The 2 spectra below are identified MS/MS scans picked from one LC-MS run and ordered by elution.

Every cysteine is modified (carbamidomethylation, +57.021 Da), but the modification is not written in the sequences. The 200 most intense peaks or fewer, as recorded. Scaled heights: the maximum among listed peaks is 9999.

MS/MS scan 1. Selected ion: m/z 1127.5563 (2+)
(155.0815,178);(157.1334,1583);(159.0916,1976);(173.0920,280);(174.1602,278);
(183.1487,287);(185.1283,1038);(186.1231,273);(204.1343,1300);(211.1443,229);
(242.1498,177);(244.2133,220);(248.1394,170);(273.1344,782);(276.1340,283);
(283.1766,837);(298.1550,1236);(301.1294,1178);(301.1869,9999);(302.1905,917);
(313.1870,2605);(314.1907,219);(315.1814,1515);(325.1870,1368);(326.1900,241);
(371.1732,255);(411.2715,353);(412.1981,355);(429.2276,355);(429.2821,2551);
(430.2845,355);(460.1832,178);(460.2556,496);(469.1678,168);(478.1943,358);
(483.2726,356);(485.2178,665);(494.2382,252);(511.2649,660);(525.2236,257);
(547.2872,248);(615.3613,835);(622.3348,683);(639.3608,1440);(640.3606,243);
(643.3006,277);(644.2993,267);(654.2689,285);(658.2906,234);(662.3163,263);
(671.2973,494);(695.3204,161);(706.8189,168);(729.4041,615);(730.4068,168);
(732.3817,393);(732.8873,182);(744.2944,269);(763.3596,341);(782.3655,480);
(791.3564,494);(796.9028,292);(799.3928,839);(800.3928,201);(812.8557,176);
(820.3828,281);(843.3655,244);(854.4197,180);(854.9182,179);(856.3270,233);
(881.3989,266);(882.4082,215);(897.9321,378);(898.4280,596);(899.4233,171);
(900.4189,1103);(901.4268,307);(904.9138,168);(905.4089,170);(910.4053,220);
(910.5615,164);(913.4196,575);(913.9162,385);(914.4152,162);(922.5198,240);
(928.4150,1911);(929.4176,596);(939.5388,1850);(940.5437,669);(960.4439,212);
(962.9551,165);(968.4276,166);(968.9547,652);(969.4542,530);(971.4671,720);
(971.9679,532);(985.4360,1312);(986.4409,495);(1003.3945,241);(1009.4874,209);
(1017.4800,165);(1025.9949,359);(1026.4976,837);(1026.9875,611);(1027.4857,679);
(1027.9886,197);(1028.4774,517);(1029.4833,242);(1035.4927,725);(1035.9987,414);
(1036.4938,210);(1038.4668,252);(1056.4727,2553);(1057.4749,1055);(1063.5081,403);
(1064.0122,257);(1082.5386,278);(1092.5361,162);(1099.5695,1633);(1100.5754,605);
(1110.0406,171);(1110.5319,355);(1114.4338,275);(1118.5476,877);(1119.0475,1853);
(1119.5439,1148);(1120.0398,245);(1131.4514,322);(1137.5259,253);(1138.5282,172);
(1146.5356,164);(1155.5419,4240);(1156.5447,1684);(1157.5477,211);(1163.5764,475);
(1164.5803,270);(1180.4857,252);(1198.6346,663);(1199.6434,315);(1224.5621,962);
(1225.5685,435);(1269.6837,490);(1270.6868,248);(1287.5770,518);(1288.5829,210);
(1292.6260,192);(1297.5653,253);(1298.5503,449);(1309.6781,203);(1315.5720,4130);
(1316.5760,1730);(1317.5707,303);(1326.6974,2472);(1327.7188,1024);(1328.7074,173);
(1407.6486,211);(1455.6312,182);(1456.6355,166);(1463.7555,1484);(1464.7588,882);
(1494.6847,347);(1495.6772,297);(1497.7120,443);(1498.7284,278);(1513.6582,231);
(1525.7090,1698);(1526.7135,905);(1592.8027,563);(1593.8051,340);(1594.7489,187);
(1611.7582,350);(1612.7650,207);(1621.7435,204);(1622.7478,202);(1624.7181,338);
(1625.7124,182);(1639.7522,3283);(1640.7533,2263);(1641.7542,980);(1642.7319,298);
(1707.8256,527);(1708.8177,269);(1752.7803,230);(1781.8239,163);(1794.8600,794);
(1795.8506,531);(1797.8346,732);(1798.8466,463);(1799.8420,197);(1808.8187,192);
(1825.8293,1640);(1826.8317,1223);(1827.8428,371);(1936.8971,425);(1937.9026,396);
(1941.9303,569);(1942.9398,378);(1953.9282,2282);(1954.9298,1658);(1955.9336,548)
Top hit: AIQFSDEHGAVCPLNWKPGK [0.99]
Bonds covered: 17 of 19
Order taken from the database: A1-I2, G19-K20
Assignments:
m/z 155.08: internal PG
m/z 157.13: a2
m/z 159.09: W immonium
m/z 183.15: internal PL-CO
m/z 185.13: b2
m/z 186.12: y2-H2O
m/z 204.13: y2
m/z 211.14: internal PL
m/z 242.15: internal IQ
m/z 248.14: internal QF-CO
m/z 273.13: internal NW-CO
m/z 276.13: internal QF
m/z 283.18: y3-H2O
m/z 301.13: internal NW
m/z 301.19: y3
m/z 302.19: y3 iso1
m/z 313.19: b3
m/z 314.19: b3 iso1
m/z 315.18: internal WK
m/z 325.19: internal PLN
m/z 326.19: internal PLN iso1
m/z 371.17: internal CPL
m/z 411.27: y4-H2O
m/z 429.23: internal NWK
m/z 429.28: y4
m/z 430.28: y4 iso1
m/z 460.26: b4
m/z 469.17: internal SDEH
m/z 478.19: internal QFSD
m/z 485.22: internal CPLN
m/z 511.26: internal PLNW
m/z 547.29: b5
m/z 615.36: y5
m/z 639.36: internal PLNWK
m/z 640.36: internal PLNWK iso1
m/z 658.29: b12++
m/z 662.32: b6
m/z 706.82: b13++
m/z 729.40: y6
m/z 730.41: y6 iso1
m/z 732.38: y13++
m/z 732.89: y13++ iso1
m/z 763.36: b14++
m/z 791.36: b7
m/z 796.90: y14++
m/z 820.38: b15++
m/z 854.42: y15++
m/z 854.92: y15++ iso1
m/z 897.93: y16++
m/z 898.43: y16++ iso1
m/z 900.42: a8
m/z 901.43: a8 iso1
m/z 904.91: b16-NH3++
m/z 905.41: b16-NH3++ iso1
m/z 910.41: b8-H2O
m/z 913.42: b16++
m/z 913.92: b16++ iso1
m/z 914.42: b16++ iso2
m/z 922.52: y8-NH3
m/z 928.42: b8
m/z 929.42: b8 iso1
m/z 939.54: y8
m/z 940.54: y8 iso1
m/z 962.96: y17-NH3++
m/z 968.95: b17-NH3++
m/z 969.45: b17-NH3++ iso1
m/z 971.47: y17++
m/z 971.97: y17++ iso1
m/z 985.44: b9
m/z 986.44: b9 iso1
m/z 1017.48: b18-NH3++
m/z 1025.99: b18++
m/z 1026.50: y18-H2O++
m/z 1028.48: a10
m/z 1029.48: a10 iso1
m/z 1035.49: y18++
m/z 1036.00: y18++ iso1
m/z 1036.49: y18++ iso2
m/z 1038.47: b10-H2O
m/z 1056.47: b10
m/z 1057.47: b10 iso1
m/z 1082.54: y9-NH3
m/z 1099.57: y9
m/z 1100.58: y9 iso1
m/z 1118.55: parent-H2O++
m/z 1119.05: parent-NH3++
m/z 1119.54: parent-NH3++ iso1
m/z 1120.04: parent-NH3++ iso2
m/z 1137.53: b11-H2O
m/z 1138.53: b11-H2O iso1
m/z 1155.54: b11
m/z 1156.54: b11 iso1
m/z 1157.55: b11 iso2
m/z 1198.63: y10
m/z 1199.64: y10 iso1
m/z 1269.68: y11
m/z 1270.69: y11 iso1
m/z 1287.58: a12
m/z 1288.58: a12 iso1
m/z 1297.57: b12-H2O
m/z 1298.55: b12-NH3
m/z 1309.68: y12-NH3
m/z 1315.57: b12
m/z 1316.58: b12 iso1
m/z 1317.57: b12 iso2
m/z 1326.70: y12
m/z 1463.76: y13
m/z 1464.76: y13 iso1
m/z 1497.71: a14
m/z 1525.71: b14
m/z 1526.71: b14 iso1
m/z 1592.80: y14
m/z 1593.81: y14 iso1
m/z 1611.76: a15
m/z 1612.77: a15 iso1
m/z 1621.74: b15-H2O
m/z 1622.75: b15-H2O iso1
m/z 1639.75: b15
m/z 1640.75: b15 iso1
m/z 1641.75: b15 iso2
m/z 1707.83: y15
m/z 1708.82: y15 iso1
m/z 1794.86: y16
m/z 1795.85: y16 iso1
m/z 1797.83: a16
m/z 1798.85: a16 iso1
m/z 1799.84: a16 iso2
m/z 1808.82: b16-NH3
m/z 1825.83: b16
m/z 1826.83: b16 iso1
m/z 1827.84: b16 iso2
m/z 1936.90: b17-NH3
m/z 1937.90: b17-NH3 iso1
m/z 1941.93: y17
m/z 1942.94: y17 iso1
m/z 1953.93: b17
m/z 1954.93: b17 iso1
m/z 1955.93: b17 iso2

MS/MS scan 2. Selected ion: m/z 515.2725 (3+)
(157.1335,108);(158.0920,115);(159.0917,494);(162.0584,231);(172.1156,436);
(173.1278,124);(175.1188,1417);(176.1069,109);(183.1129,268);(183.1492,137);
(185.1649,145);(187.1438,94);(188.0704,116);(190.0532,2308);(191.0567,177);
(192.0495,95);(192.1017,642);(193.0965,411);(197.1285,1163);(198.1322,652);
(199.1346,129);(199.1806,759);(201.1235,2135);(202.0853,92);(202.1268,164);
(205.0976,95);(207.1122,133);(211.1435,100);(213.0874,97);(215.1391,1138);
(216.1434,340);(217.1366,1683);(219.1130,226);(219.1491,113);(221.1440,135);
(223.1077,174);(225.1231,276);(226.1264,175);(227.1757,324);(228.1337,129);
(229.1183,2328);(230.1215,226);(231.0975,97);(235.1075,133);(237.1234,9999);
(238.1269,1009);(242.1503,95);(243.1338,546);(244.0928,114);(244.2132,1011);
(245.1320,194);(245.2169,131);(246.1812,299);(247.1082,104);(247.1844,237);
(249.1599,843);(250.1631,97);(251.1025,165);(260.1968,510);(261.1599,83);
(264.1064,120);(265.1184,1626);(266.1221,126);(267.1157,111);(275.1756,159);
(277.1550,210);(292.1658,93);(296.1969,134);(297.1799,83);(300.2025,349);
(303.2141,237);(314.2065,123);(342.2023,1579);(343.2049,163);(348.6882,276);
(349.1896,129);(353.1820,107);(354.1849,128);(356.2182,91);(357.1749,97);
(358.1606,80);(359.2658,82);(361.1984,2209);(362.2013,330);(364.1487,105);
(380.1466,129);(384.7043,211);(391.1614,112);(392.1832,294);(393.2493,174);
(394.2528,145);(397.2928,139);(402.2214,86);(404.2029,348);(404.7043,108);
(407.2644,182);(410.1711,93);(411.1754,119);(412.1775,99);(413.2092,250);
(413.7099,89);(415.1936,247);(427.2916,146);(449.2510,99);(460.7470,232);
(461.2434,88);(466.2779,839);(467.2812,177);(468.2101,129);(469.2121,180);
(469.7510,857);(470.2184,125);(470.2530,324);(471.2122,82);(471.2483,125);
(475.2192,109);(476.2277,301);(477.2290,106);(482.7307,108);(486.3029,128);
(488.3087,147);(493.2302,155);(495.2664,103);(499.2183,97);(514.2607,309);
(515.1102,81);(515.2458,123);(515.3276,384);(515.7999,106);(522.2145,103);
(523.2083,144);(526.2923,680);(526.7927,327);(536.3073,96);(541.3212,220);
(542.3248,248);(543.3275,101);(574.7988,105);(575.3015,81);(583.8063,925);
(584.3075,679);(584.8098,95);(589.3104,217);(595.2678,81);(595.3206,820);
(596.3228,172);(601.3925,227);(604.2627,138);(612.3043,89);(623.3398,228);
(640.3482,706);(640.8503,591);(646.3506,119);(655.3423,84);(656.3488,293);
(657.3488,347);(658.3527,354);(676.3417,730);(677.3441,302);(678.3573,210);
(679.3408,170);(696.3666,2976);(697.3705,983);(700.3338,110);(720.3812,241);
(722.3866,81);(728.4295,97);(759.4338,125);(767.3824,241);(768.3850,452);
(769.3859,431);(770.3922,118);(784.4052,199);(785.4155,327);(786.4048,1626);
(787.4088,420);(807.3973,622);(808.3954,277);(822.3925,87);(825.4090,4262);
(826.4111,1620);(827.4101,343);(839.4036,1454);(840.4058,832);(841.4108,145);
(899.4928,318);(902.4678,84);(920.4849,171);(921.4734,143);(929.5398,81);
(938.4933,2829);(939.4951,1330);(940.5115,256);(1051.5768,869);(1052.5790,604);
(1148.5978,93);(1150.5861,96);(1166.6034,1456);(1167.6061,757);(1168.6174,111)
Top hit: TYIDLLETEYKR [0.99]
Bonds covered: 10 of 11
From protein: Uncharacterized protein (EHI_135800, C4M969)
Protein positions: 94-105
Order taken from the database: T1-Y2
Assignments:
m/z 158.09: y1-NH3
m/z 175.12: y1
m/z 199.18: internal LL-CO
m/z 201.12: internal ID-CO
m/z 202.13: internal ID-CO iso1
m/z 213.09: internal ET-H2O
m/z 215.14: internal LE-CO
m/z 216.14: internal LE-CO iso1
m/z 225.12: internal LE-H2O
m/z 227.18: internal LL
m/z 229.12: internal ID
m/z 230.12: internal ID iso1
m/z 231.10: internal ET
m/z 237.12: a2
m/z 238.13: a2 iso1
m/z 243.13: internal LE
m/z 247.11: b2-H2O
m/z 249.16: internal YI-CO
m/z 250.16: internal YI-CO iso1
m/z 265.12: b2
m/z 266.12: b2 iso1
m/z 277.16: internal YI
m/z 292.17: internal YK
m/z 303.21: y2
m/z 342.20: internal IDL
m/z 343.20: internal IDL iso1
m/z 348.69: y5++
m/z 349.19: y5++ iso1
m/z 356.22: internal LLE
m/z 392.18: internal YID
m/z 404.20: y6-H2O++
m/z 404.70: y6-H2O++ iso1
m/z 413.21: y6++
m/z 413.71: y6++ iso1
m/z 449.25: y3-NH3
m/z 460.75: y7-H2O++
m/z 466.28: y3
m/z 467.28: y3 iso1
m/z 469.75: y7++
m/z 470.25: y7++ iso1
m/z 471.25: internal DLLE
m/z 475.22: b4-H2O
m/z 493.23: b4
m/z 526.29: y8++
m/z 526.79: y8++ iso1
m/z 574.80: y9-H2O++
m/z 575.30: y9-H2O++ iso1
m/z 583.81: y9++
m/z 584.31: y9++ iso1
m/z 584.81: y9++ iso2
m/z 595.32: y4
m/z 596.32: y4 iso1
m/z 640.35: y10++
m/z 640.85: y10++ iso1
m/z 676.34: b11-H2O++
m/z 678.36: y5-H2O
m/z 679.34: y5-NH3
m/z 696.37: y5
m/z 697.37: y5 iso1
m/z 807.40: y6-H2O
m/z 808.40: y6-H2O iso1
m/z 825.41: y6
m/z 826.41: y6 iso1
m/z 827.41: y6 iso2
m/z 920.48: y7-H2O
m/z 921.47: y7-NH3
m/z 938.49: y7
m/z 939.50: y7 iso1
m/z 1051.58: y8
m/z 1052.58: y8 iso1
m/z 1148.60: y9-H2O
m/z 1166.60: y9
m/z 1167.61: y9 iso1
m/z 1168.62: y9 iso2
Probably mixed in: MIYSEFLK/2 at m/z 515.77, with b2 245.13, y2 260.20, y3 407.26, y4 536.31, y5 623.34, y6 786.40, y7 899.49

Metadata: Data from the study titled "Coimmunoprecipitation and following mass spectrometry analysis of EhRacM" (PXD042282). Origin (species): Entamoeba histolytica HM-1:IMSS. Conditions of this sample: strain: HM-1:IMSS; material: trophozoites; genotype: empty vector (pEhEx-HA mock); treatment: DSP crosslinking; medium: BIS medium; extract: anti-HA co-immunoprecipitation eluate. Digestion was done with trypsin. The measurements were made on Orbitrap Fusion Lumos.